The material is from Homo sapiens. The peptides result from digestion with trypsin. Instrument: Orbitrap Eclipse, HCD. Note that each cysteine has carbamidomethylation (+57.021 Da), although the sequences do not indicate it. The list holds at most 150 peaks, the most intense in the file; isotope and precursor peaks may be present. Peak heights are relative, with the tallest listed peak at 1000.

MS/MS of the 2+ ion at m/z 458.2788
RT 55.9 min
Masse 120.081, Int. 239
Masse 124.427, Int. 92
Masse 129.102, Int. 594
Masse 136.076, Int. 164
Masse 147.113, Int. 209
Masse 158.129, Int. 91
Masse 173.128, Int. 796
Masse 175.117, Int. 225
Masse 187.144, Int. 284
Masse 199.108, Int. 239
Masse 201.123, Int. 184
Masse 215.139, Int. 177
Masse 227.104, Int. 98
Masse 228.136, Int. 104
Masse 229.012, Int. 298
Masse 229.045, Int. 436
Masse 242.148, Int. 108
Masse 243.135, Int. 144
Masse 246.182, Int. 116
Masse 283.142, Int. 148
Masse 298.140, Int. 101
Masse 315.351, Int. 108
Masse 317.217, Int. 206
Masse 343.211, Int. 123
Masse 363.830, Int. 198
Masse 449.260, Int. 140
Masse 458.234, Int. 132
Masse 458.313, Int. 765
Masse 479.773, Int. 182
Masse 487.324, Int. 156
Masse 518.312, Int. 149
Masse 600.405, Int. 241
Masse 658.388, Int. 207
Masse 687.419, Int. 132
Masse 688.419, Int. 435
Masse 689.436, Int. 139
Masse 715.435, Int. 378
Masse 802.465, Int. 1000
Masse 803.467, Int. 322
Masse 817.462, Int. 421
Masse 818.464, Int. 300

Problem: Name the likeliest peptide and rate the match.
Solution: ISDLGLAVK
Estimated confidence: confident, 99%

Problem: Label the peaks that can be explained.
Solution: 129.102 [y1-H2O], 147.113 [y1], 173.128 [a2], 201.123 [b2], 242.148 [GLA internal], 246.182 [y2], 298.140 [b3-H2O], 317.217 [y3], 487.324 [y5], 600.405 [y6], 715.435 [y7], 802.465 [y8], 803.467 [y8 isotope]

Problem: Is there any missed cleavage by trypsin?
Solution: There are none.

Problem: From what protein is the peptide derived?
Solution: G protein-coupled receptor kinase 5 (GRK5, P34947), residues 327 to 335.

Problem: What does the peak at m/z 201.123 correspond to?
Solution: That's b2 at m/z 201.123, in other words the first 2 residues (IS), charge 1+.

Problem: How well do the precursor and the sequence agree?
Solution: The calculated m/z is 458.2791, so the error is -0.7 ppm.